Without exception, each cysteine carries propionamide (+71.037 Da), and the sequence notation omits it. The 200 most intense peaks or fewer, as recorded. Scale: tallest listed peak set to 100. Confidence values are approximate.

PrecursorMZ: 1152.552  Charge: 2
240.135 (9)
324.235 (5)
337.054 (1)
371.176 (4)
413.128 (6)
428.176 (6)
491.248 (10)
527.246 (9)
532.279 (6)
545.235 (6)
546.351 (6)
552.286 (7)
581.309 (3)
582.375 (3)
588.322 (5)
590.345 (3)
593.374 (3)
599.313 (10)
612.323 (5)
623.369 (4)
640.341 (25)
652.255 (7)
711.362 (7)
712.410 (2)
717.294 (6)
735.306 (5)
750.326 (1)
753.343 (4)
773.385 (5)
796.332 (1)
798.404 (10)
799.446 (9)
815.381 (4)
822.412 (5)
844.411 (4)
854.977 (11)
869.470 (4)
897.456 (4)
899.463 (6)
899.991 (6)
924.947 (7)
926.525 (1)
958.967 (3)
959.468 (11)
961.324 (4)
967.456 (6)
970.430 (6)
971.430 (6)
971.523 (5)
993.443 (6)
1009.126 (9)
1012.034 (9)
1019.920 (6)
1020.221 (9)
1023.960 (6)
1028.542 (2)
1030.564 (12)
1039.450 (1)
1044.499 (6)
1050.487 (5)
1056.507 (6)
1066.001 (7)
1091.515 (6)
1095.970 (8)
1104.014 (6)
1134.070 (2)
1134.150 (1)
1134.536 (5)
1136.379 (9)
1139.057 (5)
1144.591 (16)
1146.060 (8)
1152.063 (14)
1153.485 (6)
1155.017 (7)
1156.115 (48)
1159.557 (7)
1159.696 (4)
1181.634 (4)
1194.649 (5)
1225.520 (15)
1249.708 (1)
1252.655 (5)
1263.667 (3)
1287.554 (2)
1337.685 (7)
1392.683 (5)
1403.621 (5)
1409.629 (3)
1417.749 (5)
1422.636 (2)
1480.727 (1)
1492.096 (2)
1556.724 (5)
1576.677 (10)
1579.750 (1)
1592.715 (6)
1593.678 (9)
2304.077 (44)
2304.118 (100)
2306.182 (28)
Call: VASMPLISSTCDMVSAAYASTK [0.90]
Mods: only the fixed ones
Molecular formula: C97H162N24O34S3
Calculated mass: 2303.0847 Da
Intensity explained: 24%
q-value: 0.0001
Source protein: Perilipin-3 (PLIN3, O60664)
Species: Homo sapiens
Neutral mass: 2303.089 Da
Residues whose order the peaks leave open: V1-L6, S9-M13, A17-K22
Peaks accounted for:
* 240.135 = b3-H2O+
* 371.176 = b4-H2O+
* 581.309 = b6-H2O+
* 599.313 = b6+
* 640.341 = y6+
* 711.362 = y7+
* 712.410 = b7+
* 753.343 = y14++
* 798.404 = y8+
* 799.446 = b8+
* 897.456 = y9+
* 1592.715 = y15+
* 2304.118 = precursor+

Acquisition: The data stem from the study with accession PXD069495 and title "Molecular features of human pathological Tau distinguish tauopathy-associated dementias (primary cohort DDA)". The sample was sourced from Homo sapiens. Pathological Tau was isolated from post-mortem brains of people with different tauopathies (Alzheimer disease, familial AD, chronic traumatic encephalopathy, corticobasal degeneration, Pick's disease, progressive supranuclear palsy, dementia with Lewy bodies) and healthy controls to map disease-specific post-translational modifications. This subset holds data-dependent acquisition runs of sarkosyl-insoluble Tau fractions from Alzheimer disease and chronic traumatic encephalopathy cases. The protein sample was treated with trypsin for digestion. These spectra were measured on timsTOF Pro.